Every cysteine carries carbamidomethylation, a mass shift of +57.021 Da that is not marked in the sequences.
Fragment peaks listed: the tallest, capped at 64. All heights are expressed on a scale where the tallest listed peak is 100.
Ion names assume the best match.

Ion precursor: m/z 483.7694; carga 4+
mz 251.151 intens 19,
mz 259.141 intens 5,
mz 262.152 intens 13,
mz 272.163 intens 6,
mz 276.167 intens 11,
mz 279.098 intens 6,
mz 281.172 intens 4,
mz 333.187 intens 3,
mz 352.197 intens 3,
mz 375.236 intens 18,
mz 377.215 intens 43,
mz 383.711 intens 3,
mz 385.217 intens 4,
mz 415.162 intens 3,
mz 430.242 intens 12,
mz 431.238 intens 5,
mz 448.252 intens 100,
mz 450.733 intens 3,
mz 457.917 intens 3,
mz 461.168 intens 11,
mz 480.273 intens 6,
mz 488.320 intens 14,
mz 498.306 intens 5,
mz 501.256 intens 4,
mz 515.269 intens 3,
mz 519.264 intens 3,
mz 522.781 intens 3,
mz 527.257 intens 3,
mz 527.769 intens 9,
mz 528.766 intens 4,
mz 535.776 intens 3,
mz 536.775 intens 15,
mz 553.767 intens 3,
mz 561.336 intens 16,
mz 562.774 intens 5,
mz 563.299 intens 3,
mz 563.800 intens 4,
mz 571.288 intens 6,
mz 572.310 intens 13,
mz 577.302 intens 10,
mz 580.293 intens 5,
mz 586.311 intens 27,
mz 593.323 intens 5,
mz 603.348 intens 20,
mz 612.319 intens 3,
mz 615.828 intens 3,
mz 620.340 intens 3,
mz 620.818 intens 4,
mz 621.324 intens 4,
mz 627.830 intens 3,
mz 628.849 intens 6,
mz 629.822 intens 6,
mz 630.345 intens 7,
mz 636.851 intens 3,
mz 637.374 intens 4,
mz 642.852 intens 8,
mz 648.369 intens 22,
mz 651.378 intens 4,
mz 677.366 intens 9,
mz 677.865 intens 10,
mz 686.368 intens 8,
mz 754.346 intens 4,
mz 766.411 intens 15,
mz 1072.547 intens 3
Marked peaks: 276.167: y2 +TR | 377.215: y3 +T | 448.252: y4 +A | 561.336: y5 +I | 281.172: y5^2 | 648.369: y6 +S | 251.151: b2 +HL | 352.197: b3 +T | 450.733: b7^2 | 501.256: b8^2 +T | 1072.547: b9 +A | 536.775: b9^2 | 586.311: b10^2 +V | 642.852: b11^2 +L | 686.368: b12^2 +S | 457.917: b12^3 | 259.141: y2-NH3 | 430.242: y4-H2O | 527.769: b9-H2O^2 | 577.302: b10-H2O^2 | 677.366: b12-H2O^2 | 272.163: int TAV | 677.865: b12-H2O^2 13C
Top candidate: HLTYKEQTAVLSIATTR, confident, 99%
Elemental formula: C85H142N24O27
Calculated monoisotopic mass: 1931.0476 Da
Matched intensity: 59%
Bonds covered: 11 of 16
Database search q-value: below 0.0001
Source protein: Protein phosphatase/cyclic nucleotide-binding domain protein (MXAN_4398, Q1D452)
Precursor neutral mass: 1931.048 Da
Residues whose order the peaks leave open: H1-L2, Y4-Q7, T16-R17

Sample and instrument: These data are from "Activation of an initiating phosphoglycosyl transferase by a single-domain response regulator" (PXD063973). Organism: Myxococcus xanthus DK 1622. Sample conditions: strain: DK1622 background; material: cells. Digested with trypsin. The instrument was Orbitrap Exploris 480, and the fragmentation method was HCD.